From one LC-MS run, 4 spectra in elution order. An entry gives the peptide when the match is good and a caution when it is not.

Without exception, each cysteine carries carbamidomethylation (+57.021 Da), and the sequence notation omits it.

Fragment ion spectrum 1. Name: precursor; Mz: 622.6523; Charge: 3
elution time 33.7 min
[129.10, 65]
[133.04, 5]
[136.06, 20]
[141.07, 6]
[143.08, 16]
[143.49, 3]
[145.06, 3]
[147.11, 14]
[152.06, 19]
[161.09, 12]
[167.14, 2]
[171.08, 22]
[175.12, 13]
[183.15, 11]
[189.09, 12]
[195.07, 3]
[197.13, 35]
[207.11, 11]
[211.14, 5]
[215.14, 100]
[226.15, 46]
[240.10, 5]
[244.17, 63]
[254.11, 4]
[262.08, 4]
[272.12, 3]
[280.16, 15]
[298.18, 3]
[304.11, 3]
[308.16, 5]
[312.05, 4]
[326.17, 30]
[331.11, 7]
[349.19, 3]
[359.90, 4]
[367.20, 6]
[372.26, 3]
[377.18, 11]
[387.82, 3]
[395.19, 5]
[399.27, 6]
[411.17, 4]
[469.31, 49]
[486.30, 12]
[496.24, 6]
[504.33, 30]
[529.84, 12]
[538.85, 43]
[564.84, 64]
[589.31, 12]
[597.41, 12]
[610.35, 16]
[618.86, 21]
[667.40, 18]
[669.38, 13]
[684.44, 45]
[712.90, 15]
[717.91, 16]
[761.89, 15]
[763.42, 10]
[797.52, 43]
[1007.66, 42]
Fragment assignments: 147.11 is y(1) +K, 244.17 is y(2) +P, 372.26 is y(3) +K, 469.31 is y(4) +P, 597.41 is y(5) +K, 684.44 is y(6) +S, 797.52 is y(7) +I, 399.27 is y(7)^2+, 1007.66 is y(9) +PI, 504.33 is y(9)^2+, 761.89 is y(13)^2+, 129.10 is y(1)-H2O, 226.15 is y(2)-H2O, 538.85 is y(10)-H3PO4^2+, 618.86 is y(11)-H3PO4^2+, 669.38 is y(12)-H3PO4^2+, 712.90 is y(13)-H3PO4^2+, 763.42 is y(14)-H3PO4^2+, 326.17 is b(3)-H2O, 215.14 is a(2), 161.09 is int TS-CO, 171.08 is int TS-H2O, 183.15 is int PI-CO, 189.09 is int TS, 211.14 is int PI, 262.08 is int TC, 133.04 is immonium C(cam)
Interpretation: ELTSTCS(+79.97)PIISKPKPK - 99%
Modified residues: phosphorylation on S7 | Precursor neutral mass: 1864.935 Da

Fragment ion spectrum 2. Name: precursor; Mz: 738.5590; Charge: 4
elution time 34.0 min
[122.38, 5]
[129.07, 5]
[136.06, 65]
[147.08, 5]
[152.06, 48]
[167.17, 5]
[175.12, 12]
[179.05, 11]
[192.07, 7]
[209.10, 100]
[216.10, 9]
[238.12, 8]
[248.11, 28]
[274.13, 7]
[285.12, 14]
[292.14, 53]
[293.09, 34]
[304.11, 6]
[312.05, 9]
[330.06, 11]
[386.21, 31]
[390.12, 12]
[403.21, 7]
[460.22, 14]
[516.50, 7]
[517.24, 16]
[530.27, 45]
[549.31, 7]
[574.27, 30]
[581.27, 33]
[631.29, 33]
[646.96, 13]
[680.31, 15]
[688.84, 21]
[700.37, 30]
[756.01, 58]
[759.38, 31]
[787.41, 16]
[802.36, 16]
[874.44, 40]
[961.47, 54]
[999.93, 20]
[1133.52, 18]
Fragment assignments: 175.12 is y(1) +R, 403.21 is y(5), 460.22 is y(6) +G, 517.24 is y(7) +G, 574.27 is y(8) +G, 631.29 is y(9) +G, 802.36 is y(12) +GGG, 209.10 is b(2) +AH, 390.12 is b(3) +T(+79.97), 999.93 is y(25)-H3PO4^2+, 1133.52 is y(28)-H3PO4^2+, 292.14 is b(3)-H3PO4
Interpretation: AHT(+79.97)PTPGIYMGRPTHS(+79.97)GGGGGGGGGGGGGGGGR - 45%; AHT(+79.97)PTPGIYMGRPT(+79.97)HSGGGGGGGGGGGGGGGGR - 20%; AHT(+79.97)PT(+79.97)PGIYMGRPTHSGGGGGGGGGGGGGGGGR - 15%; AHT(+79.97)PTPGIY(+79.97)MGRPTHSGGGGGGGGGGGGGGGGR - 5%
Precursor neutral mass: 2950.207 Da

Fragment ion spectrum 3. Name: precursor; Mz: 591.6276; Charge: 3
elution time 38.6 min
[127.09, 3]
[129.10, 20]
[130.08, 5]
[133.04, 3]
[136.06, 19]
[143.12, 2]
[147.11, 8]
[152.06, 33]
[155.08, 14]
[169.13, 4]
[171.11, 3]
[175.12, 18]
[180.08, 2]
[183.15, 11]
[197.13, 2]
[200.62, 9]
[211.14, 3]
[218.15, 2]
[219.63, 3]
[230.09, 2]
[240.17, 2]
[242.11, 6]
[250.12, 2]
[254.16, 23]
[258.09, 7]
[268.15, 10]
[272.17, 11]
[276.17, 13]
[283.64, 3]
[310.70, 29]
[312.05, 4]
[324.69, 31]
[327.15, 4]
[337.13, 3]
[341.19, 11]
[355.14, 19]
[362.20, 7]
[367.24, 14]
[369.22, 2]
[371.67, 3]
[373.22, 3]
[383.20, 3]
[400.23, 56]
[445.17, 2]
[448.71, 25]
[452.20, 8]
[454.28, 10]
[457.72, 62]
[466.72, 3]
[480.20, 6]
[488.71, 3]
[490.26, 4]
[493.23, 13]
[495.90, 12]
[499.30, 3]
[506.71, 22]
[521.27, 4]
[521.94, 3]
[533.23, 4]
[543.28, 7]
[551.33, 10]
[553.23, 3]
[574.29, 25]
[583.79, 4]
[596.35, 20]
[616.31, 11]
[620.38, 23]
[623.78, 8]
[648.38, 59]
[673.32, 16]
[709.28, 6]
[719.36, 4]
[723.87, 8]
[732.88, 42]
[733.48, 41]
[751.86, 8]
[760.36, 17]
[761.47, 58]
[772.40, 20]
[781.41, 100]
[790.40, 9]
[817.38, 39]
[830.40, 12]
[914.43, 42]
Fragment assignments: 147.11 is y(1) +K, 218.15 is y(2) +A, 362.20 is y(4) +SG, 490.26 is y(5) +Q, 506.71 is y(11)^2+, 830.40 is y(17)^2+, 211.14 is b(2) +LP, 454.28 is b(4) +SR, 551.33 is b(5) +P, 276.17 is b(5)^2+, 648.38 is b(6) +P, 324.69 is b(6)^2+, 761.47 is b(7) +L, 129.10 is y(1)-H2O, 130.08 is y(1)-NH3, 616.31 is y(7)-H3PO4, 673.32 is y(8)-H3PO4, 760.36 is y(9)-H3PO4, 817.38 is y(10)-H3PO4, 914.43 is y(11)-H3PO4, 457.72 is y(11)-H3PO4^2+, 732.88 is y(16)-H3PO4^2+, 781.41 is y(17)-H3PO4^2+, 183.15 is a(2), 620.38 is a(6), 127.09 is int PG-CO, 155.08 is int PG, 242.11 is int PGS, 341.19 is int PSR
Interpretation: LPSRPPLPGSGGS(+79.97)QSGAK - 85%; LPSRPPLPGS(+79.97)GGSQSGAK - 15%
Modified residues: phosphorylation on S13 | Precursor neutral mass: 1771.861 Da

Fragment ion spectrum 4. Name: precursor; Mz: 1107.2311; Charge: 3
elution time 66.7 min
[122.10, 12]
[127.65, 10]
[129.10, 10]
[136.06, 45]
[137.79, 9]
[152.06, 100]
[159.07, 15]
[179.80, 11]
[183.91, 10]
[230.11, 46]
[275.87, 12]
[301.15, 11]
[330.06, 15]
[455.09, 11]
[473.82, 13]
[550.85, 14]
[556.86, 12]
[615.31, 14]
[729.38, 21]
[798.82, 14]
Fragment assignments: 729.38 is y(6), 159.07 is b(2) +SA, 230.11 is b(3) +A, 301.15 is b(4) +A, 615.31 is b(7) +SNL, 129.10 is y(1)-H2O
Interpretation: SAAASNLSGLSLQEAQQILNVSKLS(+79.97)PEEVQK - 45%; SAAASNLSGLSLQEAQQILNVS(+79.97)KLSPEEVQK - 5%
Precursor neutral mass: 3318.671 Da

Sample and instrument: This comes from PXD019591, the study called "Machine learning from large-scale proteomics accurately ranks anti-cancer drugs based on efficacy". The sample material stems from Homo sapiens. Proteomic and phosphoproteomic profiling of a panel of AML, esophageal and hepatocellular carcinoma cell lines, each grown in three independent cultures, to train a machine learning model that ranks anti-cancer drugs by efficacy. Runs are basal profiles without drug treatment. The sample: material: cancer cell line. Cleaved with trypsin. The instrument used was Q Exactive Plus.